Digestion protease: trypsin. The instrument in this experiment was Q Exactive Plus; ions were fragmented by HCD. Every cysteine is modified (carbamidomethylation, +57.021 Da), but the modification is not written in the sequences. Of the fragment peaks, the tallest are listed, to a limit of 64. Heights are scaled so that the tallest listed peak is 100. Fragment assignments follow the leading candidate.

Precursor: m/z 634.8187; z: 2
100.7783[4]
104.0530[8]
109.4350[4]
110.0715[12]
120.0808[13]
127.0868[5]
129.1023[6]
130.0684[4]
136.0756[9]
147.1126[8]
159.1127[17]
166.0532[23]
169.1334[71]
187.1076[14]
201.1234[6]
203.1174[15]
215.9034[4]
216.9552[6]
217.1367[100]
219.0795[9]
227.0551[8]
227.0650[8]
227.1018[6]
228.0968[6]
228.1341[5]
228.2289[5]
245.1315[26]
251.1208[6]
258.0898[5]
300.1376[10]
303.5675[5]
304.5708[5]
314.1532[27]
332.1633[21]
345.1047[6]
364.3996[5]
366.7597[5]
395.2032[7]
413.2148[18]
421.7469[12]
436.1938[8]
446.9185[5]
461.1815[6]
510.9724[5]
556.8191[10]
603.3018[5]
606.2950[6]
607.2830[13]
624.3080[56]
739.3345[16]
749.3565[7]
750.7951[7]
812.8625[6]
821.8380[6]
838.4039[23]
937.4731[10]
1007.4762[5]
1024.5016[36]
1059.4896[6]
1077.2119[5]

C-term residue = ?
Leucine or isoleucine (L/I)

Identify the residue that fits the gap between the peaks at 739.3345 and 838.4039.
The gap comes to 99.0694. The residue that fits is valine (V), residue mass 99.0684.

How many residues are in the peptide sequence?
It contains 12 residues.

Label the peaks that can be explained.
217.1367 a_2
624.3080 y_6
1024.5016 y_10
314.1532 b_3-H2O
245.1315 b_2
838.4039 y_8
332.1633 b_3
413.2148 y_4
159.1127 int(SV-CO)
739.3345 y_7
187.1076 int(SV)
607.2830 y_6-NH3
110.0715 Imm-H
937.4731 y_9
219.0795 int(MS)
436.1938 int(PNHS)
104.0530 Imm-M
395.2032 y_4-H2O
606.2950 y_6-H2O
1007.4762 y_10-NH3

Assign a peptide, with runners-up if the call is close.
{"IMSVVDPNHSGL": "almost certain, 99%"}

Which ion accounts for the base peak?
m/z 217.1367 is due to a_2, that is, the first 2 residues (IM), charge 1+, minus CO.